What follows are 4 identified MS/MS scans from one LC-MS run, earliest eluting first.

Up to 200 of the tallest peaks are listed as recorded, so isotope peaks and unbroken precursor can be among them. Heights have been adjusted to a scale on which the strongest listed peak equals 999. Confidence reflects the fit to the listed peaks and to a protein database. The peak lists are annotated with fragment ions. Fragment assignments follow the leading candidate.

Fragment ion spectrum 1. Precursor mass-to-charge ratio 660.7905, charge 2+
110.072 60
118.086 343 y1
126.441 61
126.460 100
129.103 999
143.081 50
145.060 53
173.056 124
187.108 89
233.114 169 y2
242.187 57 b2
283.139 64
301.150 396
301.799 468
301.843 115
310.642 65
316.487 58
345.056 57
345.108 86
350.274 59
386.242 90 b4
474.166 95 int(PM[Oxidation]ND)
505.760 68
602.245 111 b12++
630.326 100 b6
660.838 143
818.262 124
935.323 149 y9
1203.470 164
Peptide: IKGSPM[Oxidation]NDGDGDV
Estimated probability: 90%
Lower-ranked matches: -

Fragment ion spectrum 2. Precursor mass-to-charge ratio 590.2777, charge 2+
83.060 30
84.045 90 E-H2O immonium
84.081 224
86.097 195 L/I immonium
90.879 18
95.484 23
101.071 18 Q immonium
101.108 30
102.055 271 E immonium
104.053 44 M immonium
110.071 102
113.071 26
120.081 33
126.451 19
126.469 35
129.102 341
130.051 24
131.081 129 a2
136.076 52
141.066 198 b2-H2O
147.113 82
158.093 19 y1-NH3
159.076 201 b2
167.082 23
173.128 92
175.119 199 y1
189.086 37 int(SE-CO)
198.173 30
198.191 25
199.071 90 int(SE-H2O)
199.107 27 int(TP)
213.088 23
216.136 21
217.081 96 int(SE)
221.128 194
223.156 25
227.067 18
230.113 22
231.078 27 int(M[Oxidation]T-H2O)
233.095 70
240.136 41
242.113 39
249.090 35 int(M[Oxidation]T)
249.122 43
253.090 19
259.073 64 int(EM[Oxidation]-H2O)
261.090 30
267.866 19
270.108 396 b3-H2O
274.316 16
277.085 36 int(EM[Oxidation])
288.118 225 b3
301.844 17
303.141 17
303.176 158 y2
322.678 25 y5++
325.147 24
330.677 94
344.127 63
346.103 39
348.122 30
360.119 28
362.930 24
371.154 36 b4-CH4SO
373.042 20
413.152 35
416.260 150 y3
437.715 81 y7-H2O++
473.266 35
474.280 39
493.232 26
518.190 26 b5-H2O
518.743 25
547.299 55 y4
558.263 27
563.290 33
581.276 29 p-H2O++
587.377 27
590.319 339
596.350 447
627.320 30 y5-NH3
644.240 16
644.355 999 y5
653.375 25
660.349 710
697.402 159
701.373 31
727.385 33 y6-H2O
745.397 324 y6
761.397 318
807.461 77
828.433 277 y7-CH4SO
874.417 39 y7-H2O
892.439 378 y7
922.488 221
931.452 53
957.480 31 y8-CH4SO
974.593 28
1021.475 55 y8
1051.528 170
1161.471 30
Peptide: ASEM[Oxidation]TPMLQR
Estimated probability: 98%
Lower-ranked matches: -

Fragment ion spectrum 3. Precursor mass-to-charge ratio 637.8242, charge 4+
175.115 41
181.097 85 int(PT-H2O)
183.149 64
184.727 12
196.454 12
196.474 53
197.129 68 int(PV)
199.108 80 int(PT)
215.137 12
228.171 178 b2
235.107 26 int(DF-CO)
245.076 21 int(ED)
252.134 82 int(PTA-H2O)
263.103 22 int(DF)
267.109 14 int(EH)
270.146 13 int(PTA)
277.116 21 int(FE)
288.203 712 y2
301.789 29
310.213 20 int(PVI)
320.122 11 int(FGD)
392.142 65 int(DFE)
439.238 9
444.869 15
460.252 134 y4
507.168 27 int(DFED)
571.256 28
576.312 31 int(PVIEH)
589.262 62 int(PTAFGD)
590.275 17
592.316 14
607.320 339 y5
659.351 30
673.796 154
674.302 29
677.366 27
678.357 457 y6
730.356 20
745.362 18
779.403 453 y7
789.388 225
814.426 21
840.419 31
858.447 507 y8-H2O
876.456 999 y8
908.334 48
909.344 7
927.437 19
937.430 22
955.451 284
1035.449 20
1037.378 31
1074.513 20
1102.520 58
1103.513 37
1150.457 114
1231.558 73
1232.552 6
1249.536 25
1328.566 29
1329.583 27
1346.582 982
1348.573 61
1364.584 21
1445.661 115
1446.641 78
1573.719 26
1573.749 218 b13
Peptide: VKPVIEHTYDFEDVPTAFGDLR
Estimated probability: 90%
Lower-ranked matches: -

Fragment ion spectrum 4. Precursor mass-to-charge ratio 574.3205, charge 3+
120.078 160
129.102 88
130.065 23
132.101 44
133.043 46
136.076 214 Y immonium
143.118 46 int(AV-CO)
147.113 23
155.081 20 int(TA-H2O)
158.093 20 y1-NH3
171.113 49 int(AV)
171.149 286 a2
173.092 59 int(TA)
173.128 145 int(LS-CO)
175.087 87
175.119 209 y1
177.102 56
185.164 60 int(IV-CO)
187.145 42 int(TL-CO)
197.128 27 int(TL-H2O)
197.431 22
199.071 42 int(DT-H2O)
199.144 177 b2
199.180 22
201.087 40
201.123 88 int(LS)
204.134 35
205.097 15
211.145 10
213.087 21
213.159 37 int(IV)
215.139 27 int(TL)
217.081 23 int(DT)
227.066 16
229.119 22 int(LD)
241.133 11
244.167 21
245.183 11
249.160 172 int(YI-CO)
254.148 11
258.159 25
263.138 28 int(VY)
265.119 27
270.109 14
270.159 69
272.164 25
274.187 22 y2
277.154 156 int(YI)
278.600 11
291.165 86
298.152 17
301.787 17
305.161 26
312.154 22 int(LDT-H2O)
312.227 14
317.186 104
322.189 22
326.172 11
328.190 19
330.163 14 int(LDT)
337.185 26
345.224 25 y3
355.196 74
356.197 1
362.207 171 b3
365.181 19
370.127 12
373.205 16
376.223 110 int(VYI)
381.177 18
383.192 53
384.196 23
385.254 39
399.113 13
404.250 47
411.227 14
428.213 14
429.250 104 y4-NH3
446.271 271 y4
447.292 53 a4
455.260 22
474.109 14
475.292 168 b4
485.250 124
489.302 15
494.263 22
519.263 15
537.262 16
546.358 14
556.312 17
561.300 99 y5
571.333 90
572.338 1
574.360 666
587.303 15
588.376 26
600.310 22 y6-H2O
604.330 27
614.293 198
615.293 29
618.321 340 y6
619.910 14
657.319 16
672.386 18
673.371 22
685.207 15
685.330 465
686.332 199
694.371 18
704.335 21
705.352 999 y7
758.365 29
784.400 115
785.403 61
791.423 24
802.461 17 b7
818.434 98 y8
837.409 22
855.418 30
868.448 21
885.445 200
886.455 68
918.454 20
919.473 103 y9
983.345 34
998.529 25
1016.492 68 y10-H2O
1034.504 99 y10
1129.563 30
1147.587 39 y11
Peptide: VVYIVLDTLSGDTAVR
Estimated probability: 99%
Lower-ranked matches: -
Further peaks fit a co-eluting peptide: EASIYTGITVAEYFR [z=3] - b2 201.087, y2 322.189, y3 485.250, y4 614.293, y5 685.330, y6 784.400, y7 885.445, y8 998.529

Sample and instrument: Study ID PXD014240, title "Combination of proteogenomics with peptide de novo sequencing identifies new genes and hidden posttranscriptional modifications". Sampled organism(s): Sordaria macrospora. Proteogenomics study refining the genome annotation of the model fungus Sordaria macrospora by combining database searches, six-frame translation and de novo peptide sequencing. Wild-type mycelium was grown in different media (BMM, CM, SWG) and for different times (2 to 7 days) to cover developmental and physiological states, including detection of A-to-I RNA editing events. Proteolysis: trypsin.